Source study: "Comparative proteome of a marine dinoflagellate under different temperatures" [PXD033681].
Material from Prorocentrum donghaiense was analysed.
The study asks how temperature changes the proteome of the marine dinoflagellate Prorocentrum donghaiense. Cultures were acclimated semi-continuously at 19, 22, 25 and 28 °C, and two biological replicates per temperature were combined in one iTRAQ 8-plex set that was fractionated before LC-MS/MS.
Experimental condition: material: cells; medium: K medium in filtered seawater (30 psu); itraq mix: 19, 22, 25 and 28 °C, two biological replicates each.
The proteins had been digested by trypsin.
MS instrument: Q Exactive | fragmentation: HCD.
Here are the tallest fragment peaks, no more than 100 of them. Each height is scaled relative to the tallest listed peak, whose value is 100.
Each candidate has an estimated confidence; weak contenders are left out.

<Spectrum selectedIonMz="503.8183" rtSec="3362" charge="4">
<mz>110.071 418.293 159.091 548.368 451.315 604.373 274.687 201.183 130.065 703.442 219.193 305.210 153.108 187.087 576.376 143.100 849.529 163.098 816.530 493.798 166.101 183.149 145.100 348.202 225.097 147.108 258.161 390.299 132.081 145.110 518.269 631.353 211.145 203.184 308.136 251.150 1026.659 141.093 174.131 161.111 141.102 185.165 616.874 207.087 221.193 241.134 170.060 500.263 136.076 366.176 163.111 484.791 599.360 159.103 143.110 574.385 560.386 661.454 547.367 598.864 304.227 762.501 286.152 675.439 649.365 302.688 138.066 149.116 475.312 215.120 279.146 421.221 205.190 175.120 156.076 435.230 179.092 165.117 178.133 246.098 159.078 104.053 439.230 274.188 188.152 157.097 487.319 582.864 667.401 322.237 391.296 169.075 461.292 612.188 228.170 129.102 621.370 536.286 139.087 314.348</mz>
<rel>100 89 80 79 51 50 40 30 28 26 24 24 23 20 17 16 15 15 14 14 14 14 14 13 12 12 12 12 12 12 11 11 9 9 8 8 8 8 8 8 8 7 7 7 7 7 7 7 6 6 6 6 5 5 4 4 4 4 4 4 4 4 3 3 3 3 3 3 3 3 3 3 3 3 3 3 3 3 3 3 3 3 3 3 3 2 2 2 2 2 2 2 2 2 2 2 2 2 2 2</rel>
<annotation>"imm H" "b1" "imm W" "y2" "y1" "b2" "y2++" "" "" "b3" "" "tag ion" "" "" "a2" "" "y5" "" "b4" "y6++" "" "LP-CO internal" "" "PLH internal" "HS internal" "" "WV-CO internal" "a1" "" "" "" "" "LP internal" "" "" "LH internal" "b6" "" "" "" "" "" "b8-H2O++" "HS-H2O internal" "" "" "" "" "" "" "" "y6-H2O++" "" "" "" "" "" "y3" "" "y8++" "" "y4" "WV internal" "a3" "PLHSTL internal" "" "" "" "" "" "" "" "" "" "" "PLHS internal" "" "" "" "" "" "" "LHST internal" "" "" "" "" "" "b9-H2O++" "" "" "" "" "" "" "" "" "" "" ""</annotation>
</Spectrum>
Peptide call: (itraq8)-LWVLPLHSTLPK(itraq8)
Confidence: 99%
PTMs: an iTRAQ 8-plex tag on the N-terminus and an iTRAQ 8-plex tag on K12
Molecular formula: C83[13C]14H158N22[15N]2O21
Mass error: -0.1 ppm
Bonds covered: 10 of 11
Protein match: RNA helicase (PCOR1329_LOCUS64937, A0ABN9WC76)
Neutral mass: 2011.244 Da
Residues the ladder does not order: P5-L6